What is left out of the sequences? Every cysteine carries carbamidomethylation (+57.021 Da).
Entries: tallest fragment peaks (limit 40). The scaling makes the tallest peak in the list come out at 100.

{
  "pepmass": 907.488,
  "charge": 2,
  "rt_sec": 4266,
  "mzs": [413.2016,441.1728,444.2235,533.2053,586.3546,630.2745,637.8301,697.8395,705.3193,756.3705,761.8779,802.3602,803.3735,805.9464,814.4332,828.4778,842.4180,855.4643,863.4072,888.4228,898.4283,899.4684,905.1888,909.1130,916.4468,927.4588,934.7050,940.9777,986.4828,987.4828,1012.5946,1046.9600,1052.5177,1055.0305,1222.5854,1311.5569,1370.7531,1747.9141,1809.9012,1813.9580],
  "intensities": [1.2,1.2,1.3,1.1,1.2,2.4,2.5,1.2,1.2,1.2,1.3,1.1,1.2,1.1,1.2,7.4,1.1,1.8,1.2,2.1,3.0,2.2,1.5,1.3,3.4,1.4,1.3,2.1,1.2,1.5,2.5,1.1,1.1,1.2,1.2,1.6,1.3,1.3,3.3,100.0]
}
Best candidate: WKEGEATLAPSLDLVGK 0.90
PTMs: none; Monoisotopic mass: 1812.9622 Da; Explained intensity: 75%; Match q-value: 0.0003; Protein: Alkyl hydroperoxide reductase C (ahpC, P0AE10); Organism: Escherichia coli; Order not fixed by the main ion series: K2-E3, G4-E5, A6-T7, L8-A9, P10-L14, V15-K17
Fragment assignments: {"444.2235": "b3", "630.2745": "b5", "756.3705": "b14^2", "802.3602": "b7", "805.9464": "y16-17^2", "814.4332": "y16^2", "828.4778": "y8", "898.4283": "b8-17", "986.4828": "b9", "987.4828": "b9 isotope", "1012.5946": "y10", "1370.7531": "y14", "1813.9580": "p"}

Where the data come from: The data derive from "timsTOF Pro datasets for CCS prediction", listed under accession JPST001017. Material from Escherichia coli was analysed. Cleavage enzyme: trypsin. Instrument | timsTOF Pro.